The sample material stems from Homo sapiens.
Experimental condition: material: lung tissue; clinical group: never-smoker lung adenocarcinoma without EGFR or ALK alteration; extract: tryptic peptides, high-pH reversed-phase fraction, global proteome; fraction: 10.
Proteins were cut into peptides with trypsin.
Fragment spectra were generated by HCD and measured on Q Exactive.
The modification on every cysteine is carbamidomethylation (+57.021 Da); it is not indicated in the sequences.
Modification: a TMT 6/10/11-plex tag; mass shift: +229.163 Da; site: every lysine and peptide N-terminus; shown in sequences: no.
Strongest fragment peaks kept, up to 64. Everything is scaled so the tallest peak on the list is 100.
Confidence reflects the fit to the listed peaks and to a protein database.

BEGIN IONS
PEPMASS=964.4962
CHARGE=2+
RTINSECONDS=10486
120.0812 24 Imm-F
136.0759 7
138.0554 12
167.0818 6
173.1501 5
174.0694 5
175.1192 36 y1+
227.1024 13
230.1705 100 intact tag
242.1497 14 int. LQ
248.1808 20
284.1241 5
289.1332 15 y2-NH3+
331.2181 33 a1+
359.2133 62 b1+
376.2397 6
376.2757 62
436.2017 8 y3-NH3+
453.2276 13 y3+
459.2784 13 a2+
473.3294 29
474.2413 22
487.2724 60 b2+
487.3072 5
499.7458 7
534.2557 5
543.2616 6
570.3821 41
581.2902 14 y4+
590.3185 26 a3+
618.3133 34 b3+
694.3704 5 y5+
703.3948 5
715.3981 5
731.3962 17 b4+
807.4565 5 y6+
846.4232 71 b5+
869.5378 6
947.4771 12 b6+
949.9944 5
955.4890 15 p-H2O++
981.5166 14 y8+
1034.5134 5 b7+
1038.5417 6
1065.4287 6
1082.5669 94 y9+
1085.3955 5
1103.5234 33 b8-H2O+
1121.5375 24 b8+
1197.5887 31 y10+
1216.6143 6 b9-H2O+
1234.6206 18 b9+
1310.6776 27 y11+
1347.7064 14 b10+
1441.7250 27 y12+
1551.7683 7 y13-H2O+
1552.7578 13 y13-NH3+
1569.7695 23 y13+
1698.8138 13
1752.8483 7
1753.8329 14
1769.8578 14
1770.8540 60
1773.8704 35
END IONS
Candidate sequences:
  EQMLDTSSLLQFMR (prob. 0.99)
Theoretical neutral mass: 1926.9746 Da | Precursor error: +1.7 ppm | Backbone bonds with an ion: 12 of 13 | Protein: E3 ubiquitin-protein ligase RNF213 (RNF213, Q63HN8) | Position in protein: 732-745 | Precursor neutral mass: 1926.978 Da | Order taken from the database: F12-M13